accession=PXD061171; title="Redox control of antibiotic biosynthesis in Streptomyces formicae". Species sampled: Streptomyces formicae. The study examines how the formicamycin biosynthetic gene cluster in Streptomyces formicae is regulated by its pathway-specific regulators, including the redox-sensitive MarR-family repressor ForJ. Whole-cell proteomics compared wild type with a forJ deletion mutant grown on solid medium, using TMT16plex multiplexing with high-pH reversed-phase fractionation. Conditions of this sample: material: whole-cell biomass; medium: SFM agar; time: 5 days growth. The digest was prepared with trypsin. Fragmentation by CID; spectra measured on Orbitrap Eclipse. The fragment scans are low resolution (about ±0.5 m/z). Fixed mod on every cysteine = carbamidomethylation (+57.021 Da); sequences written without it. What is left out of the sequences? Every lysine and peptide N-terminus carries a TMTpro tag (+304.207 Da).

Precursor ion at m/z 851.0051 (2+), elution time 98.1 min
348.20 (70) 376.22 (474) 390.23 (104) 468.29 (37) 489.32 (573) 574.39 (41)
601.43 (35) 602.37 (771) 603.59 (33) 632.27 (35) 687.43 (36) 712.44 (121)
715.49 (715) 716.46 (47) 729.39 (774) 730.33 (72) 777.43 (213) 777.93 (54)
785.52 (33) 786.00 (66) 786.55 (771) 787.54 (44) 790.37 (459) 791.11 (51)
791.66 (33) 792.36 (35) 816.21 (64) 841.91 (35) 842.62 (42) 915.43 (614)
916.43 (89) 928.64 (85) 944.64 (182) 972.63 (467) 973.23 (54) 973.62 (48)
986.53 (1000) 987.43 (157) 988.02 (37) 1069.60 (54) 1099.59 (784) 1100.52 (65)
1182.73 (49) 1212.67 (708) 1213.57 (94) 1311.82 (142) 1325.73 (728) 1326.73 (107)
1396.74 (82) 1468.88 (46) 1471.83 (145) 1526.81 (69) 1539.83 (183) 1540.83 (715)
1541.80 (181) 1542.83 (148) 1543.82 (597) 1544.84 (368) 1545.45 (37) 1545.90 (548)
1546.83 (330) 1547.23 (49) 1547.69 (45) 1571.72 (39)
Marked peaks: {"a(1)": 348.20, "b(1)": 376.22, "y(3)": 390.23, "b(2)": 489.32, "a(3)": 574.39, "b(3)": 602.37, "y(5)": 632.27, "a(4)": 687.43, "y(6)-17": 712.44, "b(4)": 715.49, "b(4) M+1": 716.46, "y(6)": 729.39, "y(6) M+1": 730.33, "b(5)": 786.55, "b(5) M+1": 787.54, "precursor-18(2+)": 841.91, "y(7)": 915.43, "y(7) M+1": 916.43, "a(6)": 944.64, "b(6)": 972.63, "y(8)": 986.53, "y(8) M+1": 987.43, "b(7)": 1069.60, "y(9)": 1099.59, "y(9) M+1": 1100.52, "b(8)": 1182.73, "y(10)": 1212.67, "y(10) M+1": 1213.57, "b(9)": 1311.82, "y(11)": 1325.73, "y(11) M+1": 1326.73, "b(11)": 1526.81}
What it could be: {"ALLIAWPLEQSR": 0.99}
Modified residues: only the fixed ones
Chemical formula: C73[13C]7H130N18[15N]2O20
Monoisotopic mass: 1699.9946 Da
Precursor error: +0.6 ppm
Cleavages seen: 10 of 11
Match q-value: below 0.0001
Protein: ABC transport protein BldKB (KY5_5222c, A0A291QEL2)